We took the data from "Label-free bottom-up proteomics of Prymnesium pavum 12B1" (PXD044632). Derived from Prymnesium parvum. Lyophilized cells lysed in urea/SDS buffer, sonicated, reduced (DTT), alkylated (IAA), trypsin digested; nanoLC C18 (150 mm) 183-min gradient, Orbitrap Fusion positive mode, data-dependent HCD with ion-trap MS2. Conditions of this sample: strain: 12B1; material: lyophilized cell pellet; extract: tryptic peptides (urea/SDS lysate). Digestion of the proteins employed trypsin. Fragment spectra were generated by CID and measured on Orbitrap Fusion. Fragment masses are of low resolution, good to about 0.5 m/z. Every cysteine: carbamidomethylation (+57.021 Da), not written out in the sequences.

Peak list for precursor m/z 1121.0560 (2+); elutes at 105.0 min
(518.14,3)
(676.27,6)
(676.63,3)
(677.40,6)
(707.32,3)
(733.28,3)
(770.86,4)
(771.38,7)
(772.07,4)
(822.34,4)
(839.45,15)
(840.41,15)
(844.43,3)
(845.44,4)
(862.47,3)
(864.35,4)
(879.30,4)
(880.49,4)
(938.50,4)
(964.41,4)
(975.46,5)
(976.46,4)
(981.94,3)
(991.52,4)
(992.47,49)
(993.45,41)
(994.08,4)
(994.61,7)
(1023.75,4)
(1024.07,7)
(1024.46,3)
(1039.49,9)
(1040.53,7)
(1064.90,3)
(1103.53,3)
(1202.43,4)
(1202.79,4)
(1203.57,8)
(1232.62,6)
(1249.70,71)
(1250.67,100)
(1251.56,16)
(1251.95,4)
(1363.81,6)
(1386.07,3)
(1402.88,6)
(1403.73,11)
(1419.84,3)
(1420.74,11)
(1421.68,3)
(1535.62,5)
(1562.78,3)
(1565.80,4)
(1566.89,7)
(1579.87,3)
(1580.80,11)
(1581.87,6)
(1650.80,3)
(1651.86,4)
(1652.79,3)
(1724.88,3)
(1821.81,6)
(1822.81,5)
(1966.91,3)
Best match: FLMQAACGIPLTVYGTGGQTR
P(correct): 0.99
Bonds covered: 10 of 20
Organism: Prymnesium parvum
Measured neutral mass: 2240.097 Da
Order not fixed by the main ion series: F1-A5, P10-L11, G15-T16, G17-R21
Fragment annotation:
y5+: 518.14
y7+: 676.27
b7+: 822.34
y8+: 839.45
b8-NH3+: 862.47
b8+: 879.30
y9+: 938.50
a9+: 964.41
b9-NH3+: 975.46
b9+: 992.47
y10+: 1039.49
y10+ 13C: 1040.53
y12-NH3+: 1232.62
y12+: 1249.70
y14+: 1419.84
y15-NH3+: 1562.78
b14+: 1565.80
y15+: 1579.87
y16+: 1650.80